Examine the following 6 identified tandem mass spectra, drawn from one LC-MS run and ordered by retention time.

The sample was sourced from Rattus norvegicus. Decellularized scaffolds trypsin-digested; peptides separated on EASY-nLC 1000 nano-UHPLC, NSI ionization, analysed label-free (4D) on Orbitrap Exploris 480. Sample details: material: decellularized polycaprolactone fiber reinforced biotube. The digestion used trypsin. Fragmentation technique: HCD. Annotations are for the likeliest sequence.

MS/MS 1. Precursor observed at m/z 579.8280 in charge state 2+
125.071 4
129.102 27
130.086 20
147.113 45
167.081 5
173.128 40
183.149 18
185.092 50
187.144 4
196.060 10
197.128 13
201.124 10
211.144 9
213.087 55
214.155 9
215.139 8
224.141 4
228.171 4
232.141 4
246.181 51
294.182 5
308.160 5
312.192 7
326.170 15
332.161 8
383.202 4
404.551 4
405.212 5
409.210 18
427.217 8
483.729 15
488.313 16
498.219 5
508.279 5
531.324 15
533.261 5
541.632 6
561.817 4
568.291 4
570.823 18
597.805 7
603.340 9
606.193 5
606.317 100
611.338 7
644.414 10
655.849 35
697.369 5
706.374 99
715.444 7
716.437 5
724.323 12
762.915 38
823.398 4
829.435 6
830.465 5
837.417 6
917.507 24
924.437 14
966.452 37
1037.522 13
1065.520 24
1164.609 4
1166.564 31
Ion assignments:
y(2) +GR	232.141
y(5) +SIV	531.324
y(6) +I	644.414
y(7) +A	715.444
y(8) +D	830.465
y(9) +S	917.507
b(2)-H2O	224.141
b(5)-NH3	498.219
a(2)	214.155
precursor-H2O 2+	570.823
ID: QLSDAISIVGR
How sure: fairly confident
Competing matches: none

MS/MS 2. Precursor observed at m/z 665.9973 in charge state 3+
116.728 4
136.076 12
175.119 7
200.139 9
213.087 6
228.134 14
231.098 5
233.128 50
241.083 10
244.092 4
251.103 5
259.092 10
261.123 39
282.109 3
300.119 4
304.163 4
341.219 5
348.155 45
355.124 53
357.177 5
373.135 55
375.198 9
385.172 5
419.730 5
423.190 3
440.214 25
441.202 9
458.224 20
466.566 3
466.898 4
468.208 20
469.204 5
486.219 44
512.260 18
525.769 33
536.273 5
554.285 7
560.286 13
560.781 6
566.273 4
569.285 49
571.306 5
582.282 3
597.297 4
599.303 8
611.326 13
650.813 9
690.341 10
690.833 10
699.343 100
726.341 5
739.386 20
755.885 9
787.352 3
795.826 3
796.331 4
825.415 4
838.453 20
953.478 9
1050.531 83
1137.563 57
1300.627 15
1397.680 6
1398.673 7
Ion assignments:
y(1) +R	175.119
y(2) +E	304.163
y(3) +A	375.198
y(4) +H	512.260
y(5) +V	611.326
y(6) +Q	739.386
y(7) +V	838.453
y(7) 2+	419.730
y(8) +D	953.478
y(9) +P	1050.531
y(9) 2+	525.769
y(10) +S	1137.563
y(10) 2+	569.285
y(11) +Y	1300.627
y(11) 2+	650.813
y(12) +P	1397.680
y(12) 2+	699.343
y(13) 2+ +I	755.885
b(2) +EE	259.092
b(3) +N	373.135
b(4) +L	486.219
b(5) +I	599.303
y(10)-H2O 2+	560.286
y(12)-H2O 2+	690.341
y(12)-NH3 2+	690.833
b(2)-H2O	241.083
b(3)-H2O	355.124
b(4)-H2O	468.208
b(5)-NH3	582.282
a(2)	231.098
a(4)	458.224
a(5)	571.306
internal-NL-CO	200.139
internal-PD	213.087
internal-NL	228.134
internal-PY-CO	233.128
internal-EN	244.092
internal-YS	251.103
internal-PY	261.123
internal-SPD-H2O	282.109
internal-SPD	300.119
internal-NLI	341.219
internal-PYS	348.155
internal-ENL	357.177
internal-PDVQ	440.214
imm. Y	136.076
y(12) iso1	1398.673
ID: EENLIPYSPDVQVHAER
How sure: confident
Competing matches: none

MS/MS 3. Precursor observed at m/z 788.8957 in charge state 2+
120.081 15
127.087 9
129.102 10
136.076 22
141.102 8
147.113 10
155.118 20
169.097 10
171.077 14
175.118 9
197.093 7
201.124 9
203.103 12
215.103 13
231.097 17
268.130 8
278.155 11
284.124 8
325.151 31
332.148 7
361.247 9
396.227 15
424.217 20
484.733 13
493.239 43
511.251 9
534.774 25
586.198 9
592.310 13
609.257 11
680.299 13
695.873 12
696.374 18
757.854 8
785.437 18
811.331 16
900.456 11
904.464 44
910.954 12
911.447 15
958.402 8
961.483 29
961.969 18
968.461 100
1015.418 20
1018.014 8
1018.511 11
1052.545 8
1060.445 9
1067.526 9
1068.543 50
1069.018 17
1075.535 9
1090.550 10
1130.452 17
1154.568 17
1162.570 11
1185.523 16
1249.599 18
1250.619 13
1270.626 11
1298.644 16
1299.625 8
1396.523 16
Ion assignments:
y(1) +K	147.113
y(3) +TL	361.247
y(7)	904.464
y(8) +G	961.483
y(9) +N	1075.535
y(10) +S	1162.570
y(11) +S	1249.599
b(2) +VD	215.103
y(1)-H2O	129.102
b(2)-H2O	197.093
ID: VDISSNGEDWITLK
How sure: fairly confident
Competing matches: none

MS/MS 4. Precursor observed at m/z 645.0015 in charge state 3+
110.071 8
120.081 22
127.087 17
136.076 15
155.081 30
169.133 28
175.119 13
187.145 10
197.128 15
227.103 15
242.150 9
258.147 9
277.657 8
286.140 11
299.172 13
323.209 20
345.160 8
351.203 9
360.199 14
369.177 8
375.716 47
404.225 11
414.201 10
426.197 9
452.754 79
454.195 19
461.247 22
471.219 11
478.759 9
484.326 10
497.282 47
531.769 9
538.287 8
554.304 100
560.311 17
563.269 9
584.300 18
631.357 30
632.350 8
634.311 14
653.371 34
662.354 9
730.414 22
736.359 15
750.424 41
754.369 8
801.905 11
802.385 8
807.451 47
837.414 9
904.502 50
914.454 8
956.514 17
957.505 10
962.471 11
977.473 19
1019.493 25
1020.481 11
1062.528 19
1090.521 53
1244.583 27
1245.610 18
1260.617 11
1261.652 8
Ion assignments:
y(1) +R	175.119
y(4) +GAG	360.199
y(5) +T	461.247
y(6) +V	560.311
y(7) +A	631.357
y(8) +V	730.414
y(10) +PE	956.514
y(10) 2+	478.759
b(8)	977.473
imm. F	120.081
ID: FVSC[+57.0215]LLEQPEVAVTGAGR
How sure: fairly confident
Competing matches: none

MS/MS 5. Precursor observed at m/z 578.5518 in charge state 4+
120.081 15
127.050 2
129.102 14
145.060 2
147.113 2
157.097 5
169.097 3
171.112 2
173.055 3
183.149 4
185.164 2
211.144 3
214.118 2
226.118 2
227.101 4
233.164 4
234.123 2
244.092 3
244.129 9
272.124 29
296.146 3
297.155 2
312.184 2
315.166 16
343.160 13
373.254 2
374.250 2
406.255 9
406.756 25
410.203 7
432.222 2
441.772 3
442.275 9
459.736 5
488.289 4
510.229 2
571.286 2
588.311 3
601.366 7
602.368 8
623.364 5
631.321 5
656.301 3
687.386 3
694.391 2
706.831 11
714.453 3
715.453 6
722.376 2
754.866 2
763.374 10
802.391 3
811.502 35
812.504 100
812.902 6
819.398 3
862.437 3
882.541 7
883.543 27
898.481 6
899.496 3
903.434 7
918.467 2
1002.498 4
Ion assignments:
y(1) +K	147.113
y(6)	631.321
y(8) +GN	802.391
y(9) +T	903.434
y(10) +V	1002.498
y(13) 2+ +DGH	656.301
y(14) 2+ +T	706.831
y(15) 2+ +I	763.374
y(16) 2+ +V	812.902
y(17) 2+ +V	862.437
b(2) +GV	157.097
b(6)	588.311
b(7) +V	687.386
y(15)-NH3 2+	754.866
b(6)-NH3	571.286
a(2)	129.102
imm. F	120.081
ID: GVVNFAVVITDGHVTGNPC[+57.0215]GGIK
How sure: confident
Competing matches: none

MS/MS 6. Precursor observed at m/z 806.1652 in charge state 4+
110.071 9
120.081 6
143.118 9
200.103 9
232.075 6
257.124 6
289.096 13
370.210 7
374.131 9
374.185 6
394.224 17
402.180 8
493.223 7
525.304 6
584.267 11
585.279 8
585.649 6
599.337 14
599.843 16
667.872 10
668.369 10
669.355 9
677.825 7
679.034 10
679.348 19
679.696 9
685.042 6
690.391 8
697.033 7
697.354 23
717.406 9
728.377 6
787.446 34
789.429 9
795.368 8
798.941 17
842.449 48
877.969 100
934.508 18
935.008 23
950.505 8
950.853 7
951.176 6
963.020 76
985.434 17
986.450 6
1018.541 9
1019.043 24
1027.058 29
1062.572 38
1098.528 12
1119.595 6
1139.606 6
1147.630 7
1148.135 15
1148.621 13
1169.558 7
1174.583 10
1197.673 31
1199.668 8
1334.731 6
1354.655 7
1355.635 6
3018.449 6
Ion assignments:
y(6)	690.391
y(7) +P	787.446
y(7) 2+	394.224
y(11)	1197.673
y(11) 2+	599.337
y(12) +H	1334.731
y(12) 2+	667.872
y(13) 2+ +V	717.406
y(14) 2+ +Y	798.941
y(15) 2+ +S	842.449
y(16) 2+ +A	877.969
y(16) 3+	585.649
y(17) 2+ +I	934.508
y(18) 2+ +G	963.020
y(19) 2+ +Q	1027.058
y(19) 3+	685.042
y(20) 2+ +A	1062.572
y(22) 2+ +GI	1147.630
b(5)	374.131
b(7) +PL	584.267
b(8) +L	697.354
b(11) +C[+57.0215]AG	985.434
b(12) +I	1098.528
b(13) +A	1169.558
b(15) +QG	1354.655
y(19)-NH3 2+	1018.541
b(8)-H2O	679.348
a(8)	669.355
internal-AQ	200.103
internal-C[+57.0215]A	232.075
internal-AQG	257.124
internal-C[+57.0215]AG	289.096
internal-GIAQ	370.210
internal-LC[+57.0215]AG	402.180
imm. H	110.071
imm. F	120.081
y(11) 2+ iso1	599.843
y(12) 2+ iso1	668.369
y(17) 2+ iso1	935.008
y(22) 2+ iso1	1148.135
ID: GDSGGPLLC[+57.0215]AGIAQGIASYVHPNAKPPAVFTR
How sure: confident
Competing matches: none